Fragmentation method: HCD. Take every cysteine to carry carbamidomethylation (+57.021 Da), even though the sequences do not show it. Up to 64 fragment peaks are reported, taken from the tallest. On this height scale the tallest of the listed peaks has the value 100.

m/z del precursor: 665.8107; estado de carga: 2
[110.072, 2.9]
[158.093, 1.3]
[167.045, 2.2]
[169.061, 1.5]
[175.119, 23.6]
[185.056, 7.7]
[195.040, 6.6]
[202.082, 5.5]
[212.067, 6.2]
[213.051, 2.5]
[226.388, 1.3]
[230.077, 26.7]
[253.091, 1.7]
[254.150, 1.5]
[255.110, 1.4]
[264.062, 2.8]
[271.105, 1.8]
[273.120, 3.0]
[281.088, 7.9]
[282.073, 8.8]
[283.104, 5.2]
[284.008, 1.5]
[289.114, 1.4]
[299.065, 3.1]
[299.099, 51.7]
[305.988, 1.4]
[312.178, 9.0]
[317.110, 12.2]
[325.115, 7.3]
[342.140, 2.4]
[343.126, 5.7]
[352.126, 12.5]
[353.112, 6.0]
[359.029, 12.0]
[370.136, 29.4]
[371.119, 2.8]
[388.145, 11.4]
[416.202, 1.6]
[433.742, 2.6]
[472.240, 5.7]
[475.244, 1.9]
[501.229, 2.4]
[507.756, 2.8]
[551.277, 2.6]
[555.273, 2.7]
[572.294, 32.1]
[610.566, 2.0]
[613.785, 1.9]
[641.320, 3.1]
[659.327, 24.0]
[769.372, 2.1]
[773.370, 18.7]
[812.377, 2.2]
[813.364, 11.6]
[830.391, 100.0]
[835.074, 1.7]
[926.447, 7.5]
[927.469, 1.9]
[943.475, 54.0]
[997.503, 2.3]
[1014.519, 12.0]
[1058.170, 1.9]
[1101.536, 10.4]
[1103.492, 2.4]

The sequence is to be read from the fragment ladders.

The 2+ precursor ion, m/z 665.8107, has neutral mass 1329.607 Da.

y ladder, starting at 19.018 for water plus a proton, read from the C-terminus:
y1 175.119: +156.101 = R
y2 312.178: +137.059 = H
y3 475.244: +163.066 = Y
y4 572.294: +97.050 = P
y5 659.327: +87.033 = S
y6 773.370: +114.043 = N
y7 830.391: +57.021 = G
y8 943.475: +113.084 = L/I
y9 1014.519: +71.044 = A
y10 1101.536: +87.017 = S
From the end of the y ladder to the whole peptide (MH+): 229.08 = a gap consistent with D + N

In the b series, reading runs from the N-terminus and begins at a proton (1.007):
b2 230.077: +229.070 = a gap consistent with D + N
b3 317.110: +87.033 = S
b4 388.145: +71.035 = A
b5 501.229: +113.084 = L/I

What the steps support is {229.070}SALGNSPYHR; they leave the rest open. Each L may be isoleucine.

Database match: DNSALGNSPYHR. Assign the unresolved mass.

Gap 229.070 -> DN (229.070)
Total: 1329.606 Da calculated, 1329.607 Da from the precursor.

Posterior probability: 99%
Fragment annotation:
175.119: y1
312.178: y2
475.244: y3
572.294: y4
659.327: y5
773.370: y6
830.391: y7
943.475: y8
472.240: y8++
1014.519: y9
507.756: y9++
1101.536: y10
551.277: y10++
230.077: b2
317.110: b3
388.145: b4
501.229: b5
158.093: y1-NH3
555.273: y4-NH3
641.320: y5-H2O
812.377: y7-H2O
813.364: y7-NH3
926.447: y8-NH3
212.067: b2-H2O
213.051: b2-NH3
299.099: b3-H2O
370.136: b4-H2O
371.119: b4-NH3
202.082: a2
289.114: a3
255.110: int NSA-H2O
273.120: int NSA
110.072: imm(H)